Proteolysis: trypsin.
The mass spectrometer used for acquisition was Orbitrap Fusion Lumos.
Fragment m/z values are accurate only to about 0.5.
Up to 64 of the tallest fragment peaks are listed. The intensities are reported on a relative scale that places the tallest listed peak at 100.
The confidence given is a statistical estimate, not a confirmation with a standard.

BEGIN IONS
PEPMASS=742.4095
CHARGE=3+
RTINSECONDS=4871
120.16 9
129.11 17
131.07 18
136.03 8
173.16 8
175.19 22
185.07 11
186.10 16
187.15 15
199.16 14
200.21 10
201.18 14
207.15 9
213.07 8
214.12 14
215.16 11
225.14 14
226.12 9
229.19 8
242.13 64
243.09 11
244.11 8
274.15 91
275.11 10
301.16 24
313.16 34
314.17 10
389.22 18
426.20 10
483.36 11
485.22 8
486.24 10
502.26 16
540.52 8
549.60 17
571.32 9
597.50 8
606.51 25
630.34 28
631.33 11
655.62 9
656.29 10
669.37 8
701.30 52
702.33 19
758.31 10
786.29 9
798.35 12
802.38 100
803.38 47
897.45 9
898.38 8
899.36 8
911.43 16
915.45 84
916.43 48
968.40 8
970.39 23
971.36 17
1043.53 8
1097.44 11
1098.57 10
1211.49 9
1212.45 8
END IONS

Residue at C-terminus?
The residue is arginine (R).

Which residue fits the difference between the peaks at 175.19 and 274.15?
The gap is 98.96, which matches valine (V), residue mass 99.07.

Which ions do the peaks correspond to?
y1 at 175.19; y2 at 274.15; y3 at 389.22; y4 at 502.26; y5 at 630.34; y6 at 701.30; y7 at 802.38; y8 at 915.45; b2 at 242.13; b3 at 313.16; b4 at 426.20; b6 at 669.37; b8 at 911.43; b10 at 1097.44; b10(2+) at 549.60; b11 at 1211.49; b11(2+) at 606.51; y8-H2O at 897.45; b2-NH3 at 225.14; b11-H2O(2+) at 597.50; a2 at 214.12; b12(2+) or y18-H2O(3+) at 656.29; b7 or b15(2+) at 798.35; y5 iso1 at 631.33; y6 iso1 at 702.33; y7 iso1 at 803.38; y8 iso1 at 916.43; b11 iso1 at 1212.45

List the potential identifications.
  LQALKDELGENVLTAQLDVR [99%]